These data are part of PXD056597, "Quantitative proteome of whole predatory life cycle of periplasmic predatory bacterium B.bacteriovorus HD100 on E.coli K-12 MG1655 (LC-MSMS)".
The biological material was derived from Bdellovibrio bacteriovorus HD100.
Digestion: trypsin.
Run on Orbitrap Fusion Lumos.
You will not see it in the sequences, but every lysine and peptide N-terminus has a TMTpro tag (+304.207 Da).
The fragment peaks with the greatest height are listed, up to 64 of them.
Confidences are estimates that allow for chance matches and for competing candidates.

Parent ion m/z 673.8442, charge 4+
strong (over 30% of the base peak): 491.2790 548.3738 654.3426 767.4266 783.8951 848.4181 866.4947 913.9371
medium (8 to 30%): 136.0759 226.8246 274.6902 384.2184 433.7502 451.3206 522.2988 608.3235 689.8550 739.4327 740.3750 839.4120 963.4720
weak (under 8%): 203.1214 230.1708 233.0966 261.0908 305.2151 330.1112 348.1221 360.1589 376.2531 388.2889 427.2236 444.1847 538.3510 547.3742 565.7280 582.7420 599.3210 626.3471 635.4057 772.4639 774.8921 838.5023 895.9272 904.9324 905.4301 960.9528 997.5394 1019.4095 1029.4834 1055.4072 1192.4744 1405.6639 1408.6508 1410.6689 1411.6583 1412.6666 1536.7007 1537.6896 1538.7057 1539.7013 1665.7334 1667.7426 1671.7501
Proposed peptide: ADYLVMESTYGDRDHSPK [secure, 99%]
Formula: C105[13C]14H184N26[15N]4O38S; Mass error: +0.6 ppm; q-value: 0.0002; Protein match: Predicted exonuclease of the beta-lactamase family (Bd2036, Q6MLH4); Location: 199-216; Protein's organism: Bdellovibrio bacteriovorus; Stretches of unproven order: G11-D12, R13-D14
Peak labels: 136.0759 [imm(Y)], 233.0966 [int. ME-CO], 261.0908 [int. ME], 274.6902 [y2(2+)], 305.2151 [cleaved tag], 330.1112 [int. MES-H2O], 348.1221 [int. MES], 360.1589 [int. VME], 376.2531 [b1], 444.1847 [int. GDRD], 451.3206 [y1], 491.2790 [b2], 522.2988 [y6(2+)], 548.3738 [y2], 599.3210 [y8-H2O(2+)], 608.3235 [y8(2+)], 626.3471 [a3], 635.4057 [y3], 654.3426 [b3], 689.8550 [y9(2+)], 739.4327 [a4], 740.3750 [y10(2+)], 767.4266 [b4], 772.4639 [y4], 774.8921 [y11-H2O(2+)], 783.8951 [y11(2+)], 838.5023 [a5], 839.4120 [y12-H2O(2+)], 848.4181 [y12(2+)], 866.4947 [b5], 904.9324 [y13-H2O(2+)], 905.4301 [y13-NH3(2+)], 913.9371 [y13(2+)], 960.9528 [b14(2+)], 963.4720 [y14(2+)], 997.5394 [b6], 1029.4834 [b15(2+)]